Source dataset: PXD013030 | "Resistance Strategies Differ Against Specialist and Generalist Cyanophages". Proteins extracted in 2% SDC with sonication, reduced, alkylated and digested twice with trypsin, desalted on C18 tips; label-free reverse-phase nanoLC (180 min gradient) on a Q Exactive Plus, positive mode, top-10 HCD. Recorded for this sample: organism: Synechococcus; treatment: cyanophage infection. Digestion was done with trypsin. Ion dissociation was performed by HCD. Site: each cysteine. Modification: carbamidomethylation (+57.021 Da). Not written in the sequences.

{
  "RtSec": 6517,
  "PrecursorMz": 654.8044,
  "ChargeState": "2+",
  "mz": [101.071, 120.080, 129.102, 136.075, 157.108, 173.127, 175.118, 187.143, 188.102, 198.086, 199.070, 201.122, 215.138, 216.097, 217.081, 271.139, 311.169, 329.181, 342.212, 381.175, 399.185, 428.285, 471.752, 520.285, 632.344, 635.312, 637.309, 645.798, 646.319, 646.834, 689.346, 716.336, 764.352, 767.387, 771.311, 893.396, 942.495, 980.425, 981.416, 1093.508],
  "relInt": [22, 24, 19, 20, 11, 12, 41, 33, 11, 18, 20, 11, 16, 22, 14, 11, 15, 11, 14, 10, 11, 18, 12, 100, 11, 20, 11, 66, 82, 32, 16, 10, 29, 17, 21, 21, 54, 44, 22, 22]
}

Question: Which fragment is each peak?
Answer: 520.285 -> y4; 645.798 -> p-H2O^2; 980.425 -> y8; 175.118 -> y1; 764.352 -> y6; 120.080 -> imm. F; 216.097 -> b2; 101.071 -> a1; 1093.508 -> y9; 893.396 -> y7; 771.311 -> b7-H2O; 199.070 -> b2-NH3; 635.312 -> y5; 198.086 -> b2-H2O; 311.169 -> b3-H2O; 217.081 -> int SE; 173.127 -> int SL-CO; 399.185 -> b4-NH3; 329.181 -> b3; 201.122 -> int SL; 157.108 -> y1-H2O; 188.102 -> a2

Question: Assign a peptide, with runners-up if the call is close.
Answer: QSLSEEDPTFR - near certain, 99%

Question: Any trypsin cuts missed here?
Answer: Zero.